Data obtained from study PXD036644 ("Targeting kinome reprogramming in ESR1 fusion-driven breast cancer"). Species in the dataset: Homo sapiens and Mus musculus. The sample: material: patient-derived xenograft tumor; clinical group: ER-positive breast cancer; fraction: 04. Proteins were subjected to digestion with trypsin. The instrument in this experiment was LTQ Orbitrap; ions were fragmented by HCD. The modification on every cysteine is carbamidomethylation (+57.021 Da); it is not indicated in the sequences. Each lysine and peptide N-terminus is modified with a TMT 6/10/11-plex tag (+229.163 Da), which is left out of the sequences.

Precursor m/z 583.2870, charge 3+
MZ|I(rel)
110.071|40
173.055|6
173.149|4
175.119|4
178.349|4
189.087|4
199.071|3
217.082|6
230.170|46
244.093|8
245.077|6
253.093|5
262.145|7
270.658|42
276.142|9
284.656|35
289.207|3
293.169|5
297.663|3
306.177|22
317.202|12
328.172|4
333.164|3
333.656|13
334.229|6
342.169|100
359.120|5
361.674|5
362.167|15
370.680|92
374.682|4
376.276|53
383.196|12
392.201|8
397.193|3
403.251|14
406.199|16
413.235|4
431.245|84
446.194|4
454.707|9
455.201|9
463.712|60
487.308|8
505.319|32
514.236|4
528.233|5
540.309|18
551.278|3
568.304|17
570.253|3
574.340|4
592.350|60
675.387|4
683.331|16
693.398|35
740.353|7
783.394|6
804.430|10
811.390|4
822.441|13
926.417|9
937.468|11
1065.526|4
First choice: SNHDGADETSEK (near certain, 99%)
Modified residues: only the fixed ones; Elemental formula: C65[13C]8H116N18[15N]2O29; Mass error: -2.0 ppm; Intensity explained: 87%; Bonds covered: 11 of 11; Neutral mass: 1746.839 Da; Termini: one end was not made by the enzyme; Order not shown by the fragments: none
Identified fragments:
- 376.28: y1 +K
- 505.32: y2 +E
- 592.35: y3 +S
- 693.40: y4 +T
- 822.44: y5 +E
- 937.47: y6 +D
- 1065.53: y8 +GA
- 317.20: b1 +S
- 431.25: b2 +N
- 568.30: b3 +H
- 284.66: b3^2+
- 683.33: b4 +D
- 342.17: b4^2+
- 740.35: b5 +G
- 370.68: b5^2+
- 811.39: b6 +A
- 406.20: b6^2+
- 926.42: b7 +D
- 463.71: b7^2+
- 528.23: b8^2+ +E
- 487.31: y2-H2O
- 574.34: y3-H2O
- 675.39: y4-H2O
- 804.43: y5-H2O
- 413.24: b2-H2O
- 551.28: b3-NH3
- 276.14: b3-NH3^2+
- 333.16: b4-H2O^2+
- 333.66: b4-NH3^2+
- 361.67: b5-H2O^2+
- 362.17: b5-NH3^2+
- 397.19: b6-H2O^2+
- 454.71: b7-H2O^2+
- 455.20: b7-NH3^2+
- 289.21: a1
- 403.25: a2
- 540.31: a3
- 783.39: a6
- 173.06: internal DG
- 189.09: internal TS
- 199.07: internal SE-H2O
- 217.08: internal SE
- 244.09: internal DGA
- 245.08: internal DE
- 253.09: internal HD
- 359.12: internal DGAD
- 110.07: imm(H)
- 230.17: cleaved tag